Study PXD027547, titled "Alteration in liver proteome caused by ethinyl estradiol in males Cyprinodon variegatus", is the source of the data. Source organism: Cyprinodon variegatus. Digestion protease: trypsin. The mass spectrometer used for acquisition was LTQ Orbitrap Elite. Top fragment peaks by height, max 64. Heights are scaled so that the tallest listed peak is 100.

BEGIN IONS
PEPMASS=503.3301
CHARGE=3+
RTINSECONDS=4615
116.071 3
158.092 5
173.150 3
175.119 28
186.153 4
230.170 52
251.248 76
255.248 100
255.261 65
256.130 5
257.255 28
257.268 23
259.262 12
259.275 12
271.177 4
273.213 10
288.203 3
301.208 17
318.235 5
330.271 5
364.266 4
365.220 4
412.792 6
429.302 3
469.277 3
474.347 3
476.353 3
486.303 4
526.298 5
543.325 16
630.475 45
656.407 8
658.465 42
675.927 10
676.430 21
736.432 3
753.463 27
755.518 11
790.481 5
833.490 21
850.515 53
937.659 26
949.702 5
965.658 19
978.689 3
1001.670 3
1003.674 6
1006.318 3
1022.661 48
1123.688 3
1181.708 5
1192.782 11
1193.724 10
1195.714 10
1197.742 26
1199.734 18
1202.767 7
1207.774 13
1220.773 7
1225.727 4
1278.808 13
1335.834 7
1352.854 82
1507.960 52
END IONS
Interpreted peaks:
175.119  y1+
288.203  y2+
486.303  y4+
543.325  y5+
656.407  y6+
753.463  y7+
850.515  y8+
1207.774  y9+
301.208  b1+
658.465  b2+
755.518  b3+
965.658  b5+
1220.773  b8+
158.092  y1-NH3+
271.177  y2-NH3+
469.277  y4-NH3+
526.298  y5-NH3+
736.432  y7-NH3+
833.490  y8-NH3+
1202.767  b8-H2O+
273.213  a1+
630.475  a2+
937.659  a5+
1192.782  a8+
256.130  internal GPT
365.220  internal PPLG
230.170  tag ion
Best match: [TMT6plex]-AK[TMT6plex]PPLGPTLR [99%]
Theoretical neutral mass: 1506.9652 Da | Error: +2.2 ppm | Matched intensity: 39% | Cleavages seen: 8 of 9 | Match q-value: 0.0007 | Precursor neutral mass: 1506.968 Da | Cleavage: one end was not made by the enzyme | Order taken from the database: P7-T8